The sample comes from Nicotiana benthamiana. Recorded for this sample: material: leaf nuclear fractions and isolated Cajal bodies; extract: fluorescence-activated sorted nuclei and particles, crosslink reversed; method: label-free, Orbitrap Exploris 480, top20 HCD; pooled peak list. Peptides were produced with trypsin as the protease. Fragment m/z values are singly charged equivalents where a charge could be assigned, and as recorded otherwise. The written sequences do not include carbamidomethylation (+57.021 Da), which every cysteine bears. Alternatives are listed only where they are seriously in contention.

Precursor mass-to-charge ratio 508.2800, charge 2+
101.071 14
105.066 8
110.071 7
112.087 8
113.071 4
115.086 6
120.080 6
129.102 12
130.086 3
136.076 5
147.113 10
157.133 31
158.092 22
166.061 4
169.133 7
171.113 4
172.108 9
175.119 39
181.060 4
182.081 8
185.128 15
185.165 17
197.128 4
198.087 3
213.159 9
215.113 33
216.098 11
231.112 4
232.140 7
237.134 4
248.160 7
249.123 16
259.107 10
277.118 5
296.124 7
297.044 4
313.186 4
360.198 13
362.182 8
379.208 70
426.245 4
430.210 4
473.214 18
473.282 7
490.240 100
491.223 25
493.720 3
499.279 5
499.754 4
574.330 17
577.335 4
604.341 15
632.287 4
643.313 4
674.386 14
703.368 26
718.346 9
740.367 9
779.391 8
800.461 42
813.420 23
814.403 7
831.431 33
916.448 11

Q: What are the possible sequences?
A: ALQETIANR
Match probability: 99%

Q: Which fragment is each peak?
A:
y1 175.119
y7 831.431
a2 157.133
y6 703.368
y7-H2O 813.420
y1-NH3 158.092
y5 574.330
b2 185.128
imm(Q) 101.071
y3 360.198
imm(R-NH3) 112.087
y4 473.282
y7-NH3 814.403
precursor-H2O++ 499.279
b3 313.186

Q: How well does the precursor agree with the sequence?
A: The calculated m/z equals 508.2802; accordingly, the error equals -0.4 ppm.

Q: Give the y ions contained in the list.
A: y1, y3, y4, y5, y6 and y7.